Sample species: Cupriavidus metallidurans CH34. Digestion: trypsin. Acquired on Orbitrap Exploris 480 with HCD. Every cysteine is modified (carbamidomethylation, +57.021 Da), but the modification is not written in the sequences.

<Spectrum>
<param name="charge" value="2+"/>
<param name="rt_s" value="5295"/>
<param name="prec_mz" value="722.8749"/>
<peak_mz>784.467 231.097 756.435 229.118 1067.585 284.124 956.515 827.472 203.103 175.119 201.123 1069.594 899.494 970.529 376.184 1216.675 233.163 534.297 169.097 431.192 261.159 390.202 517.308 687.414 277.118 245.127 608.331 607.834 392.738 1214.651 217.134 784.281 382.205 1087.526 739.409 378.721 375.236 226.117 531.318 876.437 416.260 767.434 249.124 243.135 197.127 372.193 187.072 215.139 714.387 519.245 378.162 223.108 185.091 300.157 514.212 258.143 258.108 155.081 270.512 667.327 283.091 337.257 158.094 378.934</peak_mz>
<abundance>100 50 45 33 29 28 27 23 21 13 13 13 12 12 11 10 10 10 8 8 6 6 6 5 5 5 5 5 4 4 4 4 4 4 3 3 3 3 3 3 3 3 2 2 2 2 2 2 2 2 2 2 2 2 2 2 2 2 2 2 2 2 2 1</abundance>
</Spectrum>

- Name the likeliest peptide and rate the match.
  TEFPADPGLTGALR
Estimated probability: 99%
Runners-up: none

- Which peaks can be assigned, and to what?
  175.119: y1; 416.260: y4; 517.308: y5; 687.414: y7; 784.467: y8; 392.738: y8(2+); 899.494: y9; 970.529: y10; 1067.585: y11; 534.297: y11(2+); 1214.651: y12; 607.834: y12(2+); 231.097: b2; 378.162: b3; 158.094: y1-17; 767.434: y8-17; 203.103: a2; 155.081: internal PG; 169.097: internal PA; 187.072: internal AD; 197.127: internal LT-18; 215.139: internal LT; 217.134: internal FP-28; 245.127: internal FP; 249.124: internal EF-28; 277.118: internal EF; 284.124: internal PAD; 431.192: internal FPAD; 608.331: y12(2+) M+1
Likely co-fragmented peptide: VEFLEAPQGVTVR, charge 2, m/z 722.89; its peaks: 229.118: b2; 375.236: y3; 376.184: b3; 756.435: y7; 827.472: y8; 956.515: y9; 1069.594: y10; 1216.675: y11